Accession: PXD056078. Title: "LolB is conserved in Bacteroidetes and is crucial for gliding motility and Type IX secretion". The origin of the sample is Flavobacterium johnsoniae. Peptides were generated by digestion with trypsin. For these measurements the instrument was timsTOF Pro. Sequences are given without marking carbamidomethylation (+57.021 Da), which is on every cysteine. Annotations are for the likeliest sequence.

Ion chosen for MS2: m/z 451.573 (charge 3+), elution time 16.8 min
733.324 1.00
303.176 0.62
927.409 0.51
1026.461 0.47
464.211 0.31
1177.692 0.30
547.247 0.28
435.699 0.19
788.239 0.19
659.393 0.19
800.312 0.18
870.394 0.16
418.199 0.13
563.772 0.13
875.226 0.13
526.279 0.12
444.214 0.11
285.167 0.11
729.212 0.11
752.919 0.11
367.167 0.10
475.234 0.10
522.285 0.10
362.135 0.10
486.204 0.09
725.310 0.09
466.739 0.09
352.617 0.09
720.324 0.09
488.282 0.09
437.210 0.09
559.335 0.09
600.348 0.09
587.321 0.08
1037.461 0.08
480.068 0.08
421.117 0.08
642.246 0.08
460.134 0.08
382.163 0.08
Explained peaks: 303.18 -> y2 +QR | 418.20 -> y3 +D | 547.25 -> y4 +E | 733.32 -> y5 +W | 367.17 -> y5++ | 870.39 -> y6 +H | 435.70 -> y6++ | 927.41 -> y7 +G | 464.21 -> y7++ | 1026.46 -> y8 +V | 285.17 -> y2-H2O
Rank 1: KVVVGHWEDQR
Assignment confidence: 0.99
Could also be: none found
Mods: none
Chemical formula: C60H93N19O17
Bond coverage: 7 of 10
Measured neutral mass: 1351.697 Da
Residues whose order the peaks leave open: K1-V3, Q10-R11